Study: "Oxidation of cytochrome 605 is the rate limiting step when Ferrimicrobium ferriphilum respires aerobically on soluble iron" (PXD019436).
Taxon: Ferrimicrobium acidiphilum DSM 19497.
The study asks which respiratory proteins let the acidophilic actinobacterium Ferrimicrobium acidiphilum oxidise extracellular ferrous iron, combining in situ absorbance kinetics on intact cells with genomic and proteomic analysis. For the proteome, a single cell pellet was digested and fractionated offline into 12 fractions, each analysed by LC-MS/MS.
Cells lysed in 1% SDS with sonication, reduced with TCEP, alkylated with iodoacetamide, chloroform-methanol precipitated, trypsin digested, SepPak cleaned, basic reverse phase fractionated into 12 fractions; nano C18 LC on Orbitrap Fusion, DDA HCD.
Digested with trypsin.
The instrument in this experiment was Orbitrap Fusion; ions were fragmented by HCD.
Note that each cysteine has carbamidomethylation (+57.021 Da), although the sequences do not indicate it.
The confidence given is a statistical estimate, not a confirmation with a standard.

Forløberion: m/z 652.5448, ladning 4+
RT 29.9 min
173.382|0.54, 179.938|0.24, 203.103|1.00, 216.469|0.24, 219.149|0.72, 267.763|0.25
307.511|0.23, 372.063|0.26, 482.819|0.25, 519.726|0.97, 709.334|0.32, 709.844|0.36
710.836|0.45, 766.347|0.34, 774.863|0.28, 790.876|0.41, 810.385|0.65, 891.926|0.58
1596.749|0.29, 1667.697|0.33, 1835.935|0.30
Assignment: FVTEM[+15.9949]NSYAQSLGLHHTHYGDPS (prob. 0.60)
Peak labels:
* 203.103 = y2
* 710.836 = y13²⁺
* 774.863 = y14²⁺
* 810.385 = y15²⁺
* 891.926 = y16²⁺
* 766.347 = y14-NH3²⁺
* 219.149 = a2